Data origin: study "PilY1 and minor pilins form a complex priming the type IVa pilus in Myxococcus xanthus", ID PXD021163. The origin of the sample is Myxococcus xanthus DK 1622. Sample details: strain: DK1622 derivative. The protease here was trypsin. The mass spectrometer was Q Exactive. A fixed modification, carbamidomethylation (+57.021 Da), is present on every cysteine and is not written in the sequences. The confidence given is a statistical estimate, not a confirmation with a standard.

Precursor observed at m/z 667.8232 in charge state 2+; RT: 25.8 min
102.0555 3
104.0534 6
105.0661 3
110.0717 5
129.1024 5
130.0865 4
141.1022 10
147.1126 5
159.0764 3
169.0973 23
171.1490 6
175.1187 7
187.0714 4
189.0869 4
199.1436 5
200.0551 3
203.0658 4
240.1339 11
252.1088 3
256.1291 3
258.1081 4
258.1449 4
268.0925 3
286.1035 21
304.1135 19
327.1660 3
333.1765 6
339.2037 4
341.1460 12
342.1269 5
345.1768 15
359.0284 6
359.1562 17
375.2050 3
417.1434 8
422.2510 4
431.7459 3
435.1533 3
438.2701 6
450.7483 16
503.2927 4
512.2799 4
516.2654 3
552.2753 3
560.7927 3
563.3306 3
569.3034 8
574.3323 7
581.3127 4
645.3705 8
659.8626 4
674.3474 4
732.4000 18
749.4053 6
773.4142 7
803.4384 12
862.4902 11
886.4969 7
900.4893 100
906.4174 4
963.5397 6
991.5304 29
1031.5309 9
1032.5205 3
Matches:
1. SN[+0.9840]TMPASAATQVR (0.98)
Modified residues: deamidation on N2; Calculated monoisotopic mass: 1333.6296 Da; Precursor mass error: +1.7 ppm; Protein: Response regulator (MXAN_4461, Q1D3Z1); Protein positions: 124-136; Species: Myxococcus xanthus; Observed mass: 1333.632 Da; Residues whose order the peaks leave open: S1-N2, T10-V12
Peak annotations:
104.0534 → imm(M)
141.1022 → int. PA-CO
159.0764 → int. AS
169.0973 → int. PA
175.1187 → y(1)
203.0658 → b(2)
256.1291 → int. PAS
286.1035 → b(3)-H2O
304.1135 → b(3)
327.1660 → int. PASA
417.1434 → b(4)-H2O
435.1533 → b(4)
450.7483 → y(9)^2
503.2927 → y(4)
516.2654 → y(10)^2
574.3323 → y(5)
645.3705 → y(6)
732.4000 → y(7)
803.4384 → y(8)
900.4893 → y(9)
1031.5309 → y(10)